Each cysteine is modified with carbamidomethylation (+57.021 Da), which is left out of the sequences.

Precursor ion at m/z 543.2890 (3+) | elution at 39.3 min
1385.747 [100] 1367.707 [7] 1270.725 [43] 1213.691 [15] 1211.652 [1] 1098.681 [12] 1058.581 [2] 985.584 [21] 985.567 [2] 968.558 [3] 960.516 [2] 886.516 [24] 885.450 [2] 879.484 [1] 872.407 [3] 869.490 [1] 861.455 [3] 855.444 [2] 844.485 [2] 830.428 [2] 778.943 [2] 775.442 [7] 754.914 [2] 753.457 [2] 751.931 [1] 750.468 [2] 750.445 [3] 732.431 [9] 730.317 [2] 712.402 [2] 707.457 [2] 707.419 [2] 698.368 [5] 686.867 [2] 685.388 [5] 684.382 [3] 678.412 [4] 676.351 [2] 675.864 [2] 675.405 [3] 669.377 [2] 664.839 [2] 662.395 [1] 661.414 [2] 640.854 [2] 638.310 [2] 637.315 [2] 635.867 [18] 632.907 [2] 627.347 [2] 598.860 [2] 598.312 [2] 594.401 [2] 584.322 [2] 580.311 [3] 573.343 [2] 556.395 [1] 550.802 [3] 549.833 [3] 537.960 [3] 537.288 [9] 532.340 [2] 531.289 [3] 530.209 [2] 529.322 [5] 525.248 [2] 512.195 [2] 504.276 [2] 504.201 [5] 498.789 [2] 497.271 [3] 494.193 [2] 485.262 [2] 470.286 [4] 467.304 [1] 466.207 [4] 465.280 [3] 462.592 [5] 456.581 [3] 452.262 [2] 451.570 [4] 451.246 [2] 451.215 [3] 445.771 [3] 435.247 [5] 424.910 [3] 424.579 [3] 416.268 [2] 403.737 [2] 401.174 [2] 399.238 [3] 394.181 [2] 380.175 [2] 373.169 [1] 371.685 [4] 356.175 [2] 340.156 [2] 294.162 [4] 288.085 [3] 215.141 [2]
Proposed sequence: EIDGDLVHAYLARR (confidence 0.99)
PTMs: none
Chemical formula: C71H114N22O22
Theoretical neutral mass: 1626.8478 Da
Cleavages seen: 7 of 13
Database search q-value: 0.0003
Neutral mass: 1626.845 Da
Order not shown by the fragments: E1-I2, H8-A9, Y10-R14
Fragment matches:
a2 215.141
internal DGD 288.085
b3-H2O 340.156
y7-NH3^2 435.247
b5-H2O 512.195
b5 530.209
precursor-H2O^3 537.288
y9^2 549.833
y11-NH3^2 627.347
y11^2 635.867
y5 678.412
y12-H2O^2 684.382
y6-NH3 732.431
y7-NH3 869.490
y7 886.516
y8-NH3 968.558
y8 985.567
y9 1098.681
y10 1213.691
y11 1270.725
y12-H2O 1367.707
y12 1385.747

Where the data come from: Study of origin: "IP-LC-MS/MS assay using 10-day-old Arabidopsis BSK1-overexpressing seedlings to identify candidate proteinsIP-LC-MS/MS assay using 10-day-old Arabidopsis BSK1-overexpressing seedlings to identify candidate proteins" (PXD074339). The sample derives from Arabidopsis thaliana. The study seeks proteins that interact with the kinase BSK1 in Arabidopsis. Conditions of this sample: material: seedlings; time: 10 days; extract: anti-GFP immunoprecipitation. Protein cleavage by trypsin. Precursors were fragmented using CID; instrument: timsTOF Pro.